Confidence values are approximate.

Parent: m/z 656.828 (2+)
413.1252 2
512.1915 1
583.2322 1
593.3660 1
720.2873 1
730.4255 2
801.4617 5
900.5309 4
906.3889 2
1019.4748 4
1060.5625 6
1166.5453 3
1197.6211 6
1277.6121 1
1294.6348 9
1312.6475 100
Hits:
* DHC(+57.02)VAHK(+58.01)LFK (0.75)
Precursor neutral mass: 1311.641 Da
Marked peaks: 413.1252 b3, 512.1915 b4, 583.2322 b5, 593.3660 y4, 720.2873 b6, 730.4255 y5, 801.4617 y6, 900.5309 y7, 906.3889 b7, 1019.4748 b8, 1060.5625 y8, 1166.5453 b9, 1197.6211 y9, 1312.6475 p

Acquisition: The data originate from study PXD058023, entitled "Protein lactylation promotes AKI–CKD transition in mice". The sample derives from Mus musculus. Recorded for this sample: material: kidney. The enzyme used for digestion was trypsin. The experiment used timsTOF Pro as its mass spectrometer. Where isotope peaks gave a fragment's charge, it was converted to its singly charged m/z.